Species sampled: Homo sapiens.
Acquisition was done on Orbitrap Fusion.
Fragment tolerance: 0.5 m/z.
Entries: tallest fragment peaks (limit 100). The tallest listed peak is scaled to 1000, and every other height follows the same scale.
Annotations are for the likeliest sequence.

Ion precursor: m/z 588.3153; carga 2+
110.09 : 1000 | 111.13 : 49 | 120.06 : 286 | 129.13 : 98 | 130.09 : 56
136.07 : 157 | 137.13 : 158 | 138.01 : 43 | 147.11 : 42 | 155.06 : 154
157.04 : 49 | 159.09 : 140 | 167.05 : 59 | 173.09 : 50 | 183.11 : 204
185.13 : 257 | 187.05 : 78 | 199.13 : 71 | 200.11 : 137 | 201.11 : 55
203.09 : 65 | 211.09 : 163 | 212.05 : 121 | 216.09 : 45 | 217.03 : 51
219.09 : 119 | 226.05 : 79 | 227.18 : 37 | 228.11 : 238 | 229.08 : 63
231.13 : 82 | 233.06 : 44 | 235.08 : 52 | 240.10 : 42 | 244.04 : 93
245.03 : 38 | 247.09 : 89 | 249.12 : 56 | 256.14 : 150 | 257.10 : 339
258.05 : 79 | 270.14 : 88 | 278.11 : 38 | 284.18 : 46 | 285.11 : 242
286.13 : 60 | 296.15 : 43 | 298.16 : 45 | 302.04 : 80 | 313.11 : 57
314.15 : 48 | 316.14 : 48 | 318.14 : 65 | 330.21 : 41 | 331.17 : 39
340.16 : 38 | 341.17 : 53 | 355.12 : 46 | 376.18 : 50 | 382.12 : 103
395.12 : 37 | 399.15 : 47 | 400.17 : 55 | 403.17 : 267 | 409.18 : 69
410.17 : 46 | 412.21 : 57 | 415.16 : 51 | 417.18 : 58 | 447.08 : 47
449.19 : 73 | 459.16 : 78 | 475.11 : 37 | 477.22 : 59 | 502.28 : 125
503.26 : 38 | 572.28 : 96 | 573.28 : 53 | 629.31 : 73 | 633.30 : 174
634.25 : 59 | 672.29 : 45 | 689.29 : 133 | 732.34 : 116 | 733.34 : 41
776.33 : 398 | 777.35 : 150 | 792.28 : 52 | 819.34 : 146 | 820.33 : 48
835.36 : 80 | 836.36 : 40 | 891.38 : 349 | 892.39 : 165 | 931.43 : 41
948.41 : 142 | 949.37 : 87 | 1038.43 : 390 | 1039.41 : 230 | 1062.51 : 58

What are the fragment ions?
  155.06 y1 +K(+8)
  256.14 y2 +T
  403.17 y3 +F
  502.28 y4 +V
  633.30 y5 +M
  732.34 y6 +V
  819.34 y7 +S
  948.41 y8 +E
  1062.51 y9 +N
  228.11 b2 +LN
  137.13 y1-H2O
  931.43 y8-NH3
  211.09 b2-NH3
  340.16 b3-NH3
  200.11 a2
  120.06 immonium F
  503.26 y4 isotope
  634.25 y5 isotope
  733.34 y6 isotope
  820.33 y7 isotope
  949.37 y8 isotope

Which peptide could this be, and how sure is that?
LNESVMVFTK(+8)
Probability correct: 0.99

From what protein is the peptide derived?
E3 ubiquitin-protein ligase RAD18 (RAD18, Q9NS91), residues 319 to 328.

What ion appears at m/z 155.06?
At m/z 155.06 the ion is y1, which denotes the last residue (K), charge 1+.